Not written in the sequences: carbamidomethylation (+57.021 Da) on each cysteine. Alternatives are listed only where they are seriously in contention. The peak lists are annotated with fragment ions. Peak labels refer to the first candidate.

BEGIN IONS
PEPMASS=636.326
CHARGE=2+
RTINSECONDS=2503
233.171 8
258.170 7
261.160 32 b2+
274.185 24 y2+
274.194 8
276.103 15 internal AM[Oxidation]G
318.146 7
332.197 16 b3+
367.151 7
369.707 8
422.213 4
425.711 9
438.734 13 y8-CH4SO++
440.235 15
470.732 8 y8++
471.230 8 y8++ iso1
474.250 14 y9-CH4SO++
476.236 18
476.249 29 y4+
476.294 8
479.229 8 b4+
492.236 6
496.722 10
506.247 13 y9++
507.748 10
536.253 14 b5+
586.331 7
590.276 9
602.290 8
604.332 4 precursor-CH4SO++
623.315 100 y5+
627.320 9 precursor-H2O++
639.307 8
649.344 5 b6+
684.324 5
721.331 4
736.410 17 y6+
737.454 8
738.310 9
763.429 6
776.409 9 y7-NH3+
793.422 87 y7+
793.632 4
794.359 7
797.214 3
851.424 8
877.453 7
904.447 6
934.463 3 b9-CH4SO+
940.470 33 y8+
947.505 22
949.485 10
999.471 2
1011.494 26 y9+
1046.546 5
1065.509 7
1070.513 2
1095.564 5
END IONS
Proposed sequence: LFAM[Oxidation]GLFSDVR (very high, 99%)
PTMs: oxidation on M4
Formula: C58H90N14O16S
Calculated monoisotopic mass: 1270.6380 Da
Intensity explained: 63%
Bonds covered: 7 of 10
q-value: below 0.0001
From protein: Outer membrane protein assembly factor BamA (bamA, Q57CY5)
Protein positions: 81-91
Species: Brucella abortus
Observed mass: 1270.637 Da
Order not fixed by the main ion series: L1-F2, S8-D9, V10-R11

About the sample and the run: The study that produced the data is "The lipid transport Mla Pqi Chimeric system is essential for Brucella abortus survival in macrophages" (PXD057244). The specimen is from Brucella abortus. Sample conditions: material: cell lysate; extract: Strep-tag affinity pull-down of MpcA (MagStrep XT beads). The digesting enzyme was trypsin. Mass spectrometer: timsTOF Pro.